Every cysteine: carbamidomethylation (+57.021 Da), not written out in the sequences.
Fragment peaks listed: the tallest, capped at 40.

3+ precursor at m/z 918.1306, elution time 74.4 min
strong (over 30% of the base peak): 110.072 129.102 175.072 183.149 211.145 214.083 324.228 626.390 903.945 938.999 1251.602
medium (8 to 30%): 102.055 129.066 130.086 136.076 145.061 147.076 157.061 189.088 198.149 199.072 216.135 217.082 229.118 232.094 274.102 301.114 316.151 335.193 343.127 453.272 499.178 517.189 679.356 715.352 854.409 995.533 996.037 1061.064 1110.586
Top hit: SSGSSEVELPLLSSKPSSETASSGLTSK
How sure: strong
Mods: none; Chemical formula: C114H194N30O48; Monoisotopic mass: 2751.3662 Da; Precursor error: +1.4 ppm; Bond coverage: 7 of 27; Organism: Homo sapiens
What each peak is: 1251.602 -> y13; 129.102 -> y1-H2O; 938.999 -> y19²⁺; 214.083 -> b3-H2O; 324.228 -> LPL internal; 175.072 -> b2; 626.390 -> PLLSSK internal; 335.193 -> y3; 147.076 -> a2; 157.061 -> b2-H2O; 102.055 -> immonium E; 216.135 -> y2-H2O; 517.189 -> b6-H2O; 996.037 -> y20²⁺ 13C; 232.094 -> b3; 301.114 -> b4-H2O; 453.272 -> ELPL internal; 316.151 -> SEV internal; 130.086 -> y1-NH3; 995.533 -> y20²⁺; 679.356 -> y7

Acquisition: The sample under study is from Homo sapiens. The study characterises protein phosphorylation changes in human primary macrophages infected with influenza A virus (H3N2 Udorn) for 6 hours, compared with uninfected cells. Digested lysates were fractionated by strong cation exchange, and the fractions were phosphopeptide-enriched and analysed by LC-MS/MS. Conditions of this sample: material: primary macrophages; treatment: influenza A virus infection (H3N2 Udorn); time: 6 h; extract: phosphopeptide enrichment (iron affinity); method: Q Exactive positive DDA top10 HCD, 110 min gradient. The fragments were produced by HCD.